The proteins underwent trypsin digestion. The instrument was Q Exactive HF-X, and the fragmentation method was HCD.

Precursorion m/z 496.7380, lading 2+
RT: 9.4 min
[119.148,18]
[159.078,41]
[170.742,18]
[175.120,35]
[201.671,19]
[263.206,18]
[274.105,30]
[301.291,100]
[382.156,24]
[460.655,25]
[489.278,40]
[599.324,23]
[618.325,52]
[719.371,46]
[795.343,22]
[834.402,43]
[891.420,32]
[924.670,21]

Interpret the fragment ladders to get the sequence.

The precursor is at m/z 496.7380, its charge is 2+, and its neutral mass is 991.461 Da.

Here is the y series, read from the C-terminus and starting from water plus a proton (19.018):
y1 175.120: +156.102 = R
y 489.278: +314.158 = maybe K + W; order not shown
y 618.325: +129.047 = E
y 719.371: +101.046 = T
y 834.402: +115.031 = D
y 891.420: +57.018 = G
MH+ - last y ion: 101.05 = T

The b ions, taken from the N-terminus, build up from a proton (1.007):
b2 159.078: +158.071 = maybe A + S, or G + T; order not shown
b3 274.105: +115.027 = D

Partial sequence: TGDTE[314.158]R.

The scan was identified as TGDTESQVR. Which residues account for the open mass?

SQV accounts for the 314.158 gap (calc. 314.159).
Its calculated mass is 991.457 Da, and the precursor gives 991.461.

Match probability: 99%
Fragment annotation:
ion	m/z
b2	159.078
y1	175.120
b3	274.105
y4	489.278
y5	618.325
y6	719.371
y7	834.402
y8	891.420